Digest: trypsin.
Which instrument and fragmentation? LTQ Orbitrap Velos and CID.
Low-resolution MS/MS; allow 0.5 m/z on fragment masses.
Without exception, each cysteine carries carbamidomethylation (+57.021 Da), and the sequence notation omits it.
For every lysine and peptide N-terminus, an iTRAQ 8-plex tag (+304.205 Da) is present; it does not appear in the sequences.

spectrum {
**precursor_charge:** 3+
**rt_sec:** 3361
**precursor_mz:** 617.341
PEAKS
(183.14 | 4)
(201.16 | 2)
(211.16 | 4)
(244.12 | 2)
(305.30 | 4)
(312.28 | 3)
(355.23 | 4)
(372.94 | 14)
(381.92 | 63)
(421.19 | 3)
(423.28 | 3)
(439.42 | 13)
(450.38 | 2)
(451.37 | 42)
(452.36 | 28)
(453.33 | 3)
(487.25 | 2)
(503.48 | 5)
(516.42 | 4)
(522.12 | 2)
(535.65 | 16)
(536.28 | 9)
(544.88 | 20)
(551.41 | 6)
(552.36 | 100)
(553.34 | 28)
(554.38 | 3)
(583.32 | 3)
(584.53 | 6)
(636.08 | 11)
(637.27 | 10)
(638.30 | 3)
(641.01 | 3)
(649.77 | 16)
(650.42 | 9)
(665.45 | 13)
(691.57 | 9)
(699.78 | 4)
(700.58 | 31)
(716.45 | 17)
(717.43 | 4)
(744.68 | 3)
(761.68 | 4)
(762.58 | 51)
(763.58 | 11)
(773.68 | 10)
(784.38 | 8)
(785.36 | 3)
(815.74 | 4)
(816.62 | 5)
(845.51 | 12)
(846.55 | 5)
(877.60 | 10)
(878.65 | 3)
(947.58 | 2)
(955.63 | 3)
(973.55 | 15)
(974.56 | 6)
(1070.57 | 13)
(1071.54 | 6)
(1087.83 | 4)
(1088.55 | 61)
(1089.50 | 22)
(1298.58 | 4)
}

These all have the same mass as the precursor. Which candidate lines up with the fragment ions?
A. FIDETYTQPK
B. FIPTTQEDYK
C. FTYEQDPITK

(C)
Matched b and y fragment ions: 3 for A, 5 for B and 16 for C.

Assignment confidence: near certain, 99%
Labelled peaks: 381.92 [y4++]; 439.42 [y5++]; 451.37 [y1]; 487.25 [b5++]; 503.48 [y6++]; 544.88 [b6++]; 552.36 [y2]; 584.53 [b7-H2O++]; 649.77 [b8++ or y8++]; 665.45 [y3]; 691.57 [b9-H2O++ or y9-NH3++]; 700.58 [b9++]; 716.45 [b3]; 717.43 [b3 isotope]; 762.58 [y4]; 763.58 [y4 isotope]; 845.51 [b4]; 846.55 [b4 isotope]; 877.60 [y5]; 878.65 [y5 isotope]; 955.63 [b5-H2O]; 973.55 [b5]; 974.56 [b5 isotope]; 1070.57 [b6-H2O]; 1088.55 [b6]; 1089.50 [b6 isotope]; 1298.58 [b8]